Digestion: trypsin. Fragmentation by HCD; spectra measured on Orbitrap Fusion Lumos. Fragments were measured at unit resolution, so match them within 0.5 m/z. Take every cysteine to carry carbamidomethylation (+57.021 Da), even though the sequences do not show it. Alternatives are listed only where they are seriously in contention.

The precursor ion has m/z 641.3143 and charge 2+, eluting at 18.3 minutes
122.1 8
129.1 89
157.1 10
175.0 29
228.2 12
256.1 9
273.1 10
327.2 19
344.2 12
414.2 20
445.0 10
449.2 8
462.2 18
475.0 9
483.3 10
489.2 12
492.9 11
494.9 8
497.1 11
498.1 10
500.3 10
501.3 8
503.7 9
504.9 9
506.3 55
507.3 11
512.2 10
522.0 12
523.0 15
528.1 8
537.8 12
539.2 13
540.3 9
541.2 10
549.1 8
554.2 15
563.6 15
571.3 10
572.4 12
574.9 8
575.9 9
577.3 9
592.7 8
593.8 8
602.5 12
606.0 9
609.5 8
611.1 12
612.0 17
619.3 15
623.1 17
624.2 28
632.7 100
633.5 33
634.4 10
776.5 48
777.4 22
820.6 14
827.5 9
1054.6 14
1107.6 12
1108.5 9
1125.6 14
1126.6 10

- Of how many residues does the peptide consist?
  11 residues in total.

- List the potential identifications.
  RFSDKGEGTER (secure)

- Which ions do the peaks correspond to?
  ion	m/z
y1	175.0
y4	462.2
y7	776.5
y10	1125.6
y10++	563.6
b4	506.3
b7	820.6
b10	1107.6
y1-H2O	157.1
b4-NH3	489.2
a1	129.1
prec-H2O++	632.7
b4 M+1	507.3
y7 M+1	777.4
b10 M+1	1108.5
y10 M+1	1126.6

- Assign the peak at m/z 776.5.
  Peak m/z 776.5 -> y7: the last 7 residues (KGEGTER), charge 1+.

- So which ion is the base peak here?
  Peak at m/z 632.7, assigned prec-H2O++: the whole peptide after loss of water.

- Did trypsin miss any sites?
  2, located after R1 and K5.